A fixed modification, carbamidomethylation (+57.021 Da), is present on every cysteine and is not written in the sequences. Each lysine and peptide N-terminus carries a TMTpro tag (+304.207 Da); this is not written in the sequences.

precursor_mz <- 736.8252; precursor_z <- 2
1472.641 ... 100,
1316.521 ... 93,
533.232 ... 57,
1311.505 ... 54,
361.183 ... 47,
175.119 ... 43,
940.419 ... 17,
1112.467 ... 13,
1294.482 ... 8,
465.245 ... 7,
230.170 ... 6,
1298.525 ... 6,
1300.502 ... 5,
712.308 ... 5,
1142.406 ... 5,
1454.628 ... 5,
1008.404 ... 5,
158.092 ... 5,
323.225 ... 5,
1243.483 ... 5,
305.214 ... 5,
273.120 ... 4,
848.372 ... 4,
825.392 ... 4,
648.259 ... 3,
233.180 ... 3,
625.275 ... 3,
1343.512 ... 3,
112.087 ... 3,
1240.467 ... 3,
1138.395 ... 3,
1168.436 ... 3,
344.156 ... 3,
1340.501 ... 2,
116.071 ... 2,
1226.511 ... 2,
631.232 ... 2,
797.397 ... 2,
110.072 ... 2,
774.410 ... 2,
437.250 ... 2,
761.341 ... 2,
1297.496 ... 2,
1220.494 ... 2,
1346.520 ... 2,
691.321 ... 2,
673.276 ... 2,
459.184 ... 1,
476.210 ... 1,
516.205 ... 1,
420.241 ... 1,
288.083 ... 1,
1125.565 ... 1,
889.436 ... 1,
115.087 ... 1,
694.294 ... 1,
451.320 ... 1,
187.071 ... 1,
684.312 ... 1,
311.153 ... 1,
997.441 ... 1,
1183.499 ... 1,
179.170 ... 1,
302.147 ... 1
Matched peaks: 175.119 -> y_1, 361.183 -> y_3, 476.210 -> y_4, 533.232 -> y_5, 648.259 -> y_6, 761.341 -> y_7, 848.372 -> y_8, 1008.404 -> y_9, 465.245 -> b_1, 625.275 -> b_2, 712.308 -> b_3, 825.392 -> b_4, 940.419 -> b_5, 997.441 -> b_6, 1112.467 -> b_7, 1183.499 -> b_8, 1298.525 -> b_9, 158.092 -> y_1-NH3, 273.120 -> y_2-NH3, 344.156 -> y_3-NH3, 459.184 -> y_4-NH3, 516.205 -> y_5-NH3, 631.232 -> y_6-NH3, 694.294 -> b_3-H2O, 437.250 -> a_1, 684.312 -> a_3, 797.397 -> a_4, 1472.641 -> p, 187.071 -> int(DA), 288.083 -> int(DGD), 112.087 -> immonium R-NH3, 305.214 -> tag ion
Ranked matches:
- CCSLDGDADR, confident, 99%
Molecular formula: C50[13C]7H94N16[15N]2O23S2 | Precursor mass error: +0.2 ppm | Matched intensity: 61% | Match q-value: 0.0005 | Organism: Python bivittatus | Precursor neutral mass: 1471.636 Da

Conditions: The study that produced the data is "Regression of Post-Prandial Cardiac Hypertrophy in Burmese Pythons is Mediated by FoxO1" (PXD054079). Sample species: Python bivittatus. Experimental condition: material: heart ventricle tissue; mixed: pooled feeding timepoints (TMT multiplex). The digesting enzyme was trypsin. Measured on Q Exactive HF-X. The peak lists were processed by MaxQuant, which moves fragments of known charge to their 1+ m/z.